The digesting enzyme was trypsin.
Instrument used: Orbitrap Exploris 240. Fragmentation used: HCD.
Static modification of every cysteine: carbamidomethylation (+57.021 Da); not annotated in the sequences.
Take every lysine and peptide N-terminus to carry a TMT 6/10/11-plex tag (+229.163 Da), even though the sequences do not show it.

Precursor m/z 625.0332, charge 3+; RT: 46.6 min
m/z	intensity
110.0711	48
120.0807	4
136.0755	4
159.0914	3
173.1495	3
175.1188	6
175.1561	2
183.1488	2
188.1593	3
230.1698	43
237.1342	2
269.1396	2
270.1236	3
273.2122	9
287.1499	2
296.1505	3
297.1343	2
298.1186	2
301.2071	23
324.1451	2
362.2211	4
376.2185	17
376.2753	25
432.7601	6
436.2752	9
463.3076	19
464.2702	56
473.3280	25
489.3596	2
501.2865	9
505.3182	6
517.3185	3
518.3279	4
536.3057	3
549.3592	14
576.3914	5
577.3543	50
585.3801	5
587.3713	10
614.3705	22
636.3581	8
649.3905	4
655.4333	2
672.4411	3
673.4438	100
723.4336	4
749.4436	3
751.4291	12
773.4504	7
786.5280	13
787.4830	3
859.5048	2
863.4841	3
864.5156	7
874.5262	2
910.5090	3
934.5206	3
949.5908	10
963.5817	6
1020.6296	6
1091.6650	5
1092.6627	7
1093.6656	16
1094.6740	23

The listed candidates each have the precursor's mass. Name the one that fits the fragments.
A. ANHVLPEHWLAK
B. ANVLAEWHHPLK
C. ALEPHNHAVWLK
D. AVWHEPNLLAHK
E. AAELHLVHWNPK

Selected: E, AAELHLVHWNPK.

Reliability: 0.99
Peaks accounted for: y1 376.2753; y2 473.3280; y3 587.3713; y4 773.4504; y5 910.5090; b1 301.2071; b3 501.2865; b4 614.3705; b5 751.4291; b5^2 376.2185; b6 864.5156; b6^2 432.7601; b7 963.5817; a1 273.2122; a5 723.4336; imm H 110.0711; imm W 159.0914; cleaved tag 230.1698